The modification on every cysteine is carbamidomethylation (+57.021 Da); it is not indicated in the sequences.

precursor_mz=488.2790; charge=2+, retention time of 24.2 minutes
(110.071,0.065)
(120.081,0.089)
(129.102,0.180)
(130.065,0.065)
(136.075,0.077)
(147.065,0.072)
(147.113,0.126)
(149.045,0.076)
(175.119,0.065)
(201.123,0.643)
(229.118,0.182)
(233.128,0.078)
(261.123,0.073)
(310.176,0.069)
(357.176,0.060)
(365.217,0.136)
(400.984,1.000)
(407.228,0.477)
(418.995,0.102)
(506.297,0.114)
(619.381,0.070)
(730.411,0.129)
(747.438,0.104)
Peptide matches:
  DIQLVPYK (confidence 99%)
Molecular formula: C46H74N10O13
Matched intensity: 59%
Cleavages seen: 6 of 7
Observed mass: 974.543 Da
What each peak is:
(110.071,0.065) [unknown]
(120.081,0.089) [unknown]
(129.102,0.180) [y1-H2O]
(130.065,0.065) [unknown]
(136.075,0.077) [imm. Y]
(147.065,0.072) [unknown]
(147.113,0.126) [y1]
(149.045,0.076) [unknown]
(175.119,0.065) [unknown]
(201.123,0.643) [a2]
(229.118,0.182) [b2]
(233.128,0.078) [int(PY-CO)]
(261.123,0.073) [int(PY)]
(310.176,0.069) [y2]
(357.176,0.060) [b3]
(365.217,0.136) [unknown]
(400.984,1.000) [unknown]
(407.228,0.477) [y3]
(418.995,0.102) [unknown]
(506.297,0.114) [y4]
(619.381,0.070) [y5]
(730.411,0.129) [y6-NH3]
(747.438,0.104) [y6]

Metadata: Recorded for this sample: material: biological traces on historical clothing; extract: SDS-PAGE single band, trypsin digest. Digested with trypsin. Source instrument: Orbitrap Astral.